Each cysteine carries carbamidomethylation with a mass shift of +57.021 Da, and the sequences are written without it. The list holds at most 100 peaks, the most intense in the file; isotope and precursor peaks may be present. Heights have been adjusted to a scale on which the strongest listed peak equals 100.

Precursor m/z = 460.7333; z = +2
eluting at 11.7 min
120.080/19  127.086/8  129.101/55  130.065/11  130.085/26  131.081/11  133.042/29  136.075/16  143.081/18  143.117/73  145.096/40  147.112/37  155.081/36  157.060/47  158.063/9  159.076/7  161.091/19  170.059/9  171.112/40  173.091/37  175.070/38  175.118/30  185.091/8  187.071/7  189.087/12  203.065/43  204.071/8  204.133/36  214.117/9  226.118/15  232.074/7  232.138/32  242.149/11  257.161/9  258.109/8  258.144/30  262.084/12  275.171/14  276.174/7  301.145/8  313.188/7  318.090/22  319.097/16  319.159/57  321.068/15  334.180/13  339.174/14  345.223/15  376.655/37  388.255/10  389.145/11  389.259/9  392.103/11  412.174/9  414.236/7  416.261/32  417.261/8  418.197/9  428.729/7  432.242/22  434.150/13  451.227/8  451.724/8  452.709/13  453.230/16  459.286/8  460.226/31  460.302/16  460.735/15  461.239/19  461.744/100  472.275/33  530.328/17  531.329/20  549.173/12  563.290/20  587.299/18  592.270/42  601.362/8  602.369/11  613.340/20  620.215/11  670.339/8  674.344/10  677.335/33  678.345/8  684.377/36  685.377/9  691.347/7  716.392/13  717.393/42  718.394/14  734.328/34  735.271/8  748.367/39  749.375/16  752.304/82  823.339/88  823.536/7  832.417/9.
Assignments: y1 +R 175.118; y2 +G 232.138; y3 +L 345.223; y4 +A 416.261; y5 +M[+15.9949] 563.290; y6 +N 677.335; y6++ 339.174; y7 +A 748.367; b2 +AT 173.091; y6-CH4SO 613.340; y7-CH4SO 684.377; b2-H2O 155.081; b3-H2O 226.118; a2 145.096; precursor-H2O++ 451.724; precursor++ 460.735; y4 iso1 417.261; y6 iso1 678.345; y7-CH4SO iso1 685.377; y7 iso1 749.375
Shortlist: {"ATANM[+15.9949]ALGR": "very strong, 99%"}
Chemical formula: C36H65N13O13S
Theoretical neutral mass: 919.4546 Da
Share of listed intensity explained: 22%
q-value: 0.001
Neutral mass: 919.452 Da
Order not fixed by the main ion series: A1-T2

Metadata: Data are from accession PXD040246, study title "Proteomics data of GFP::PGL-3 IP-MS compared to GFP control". The sample was taken from Caenorhabditis elegans. Digest: trypsin. Instrument used: Orbitrap Exploris 480. Fragmentation used: HCD.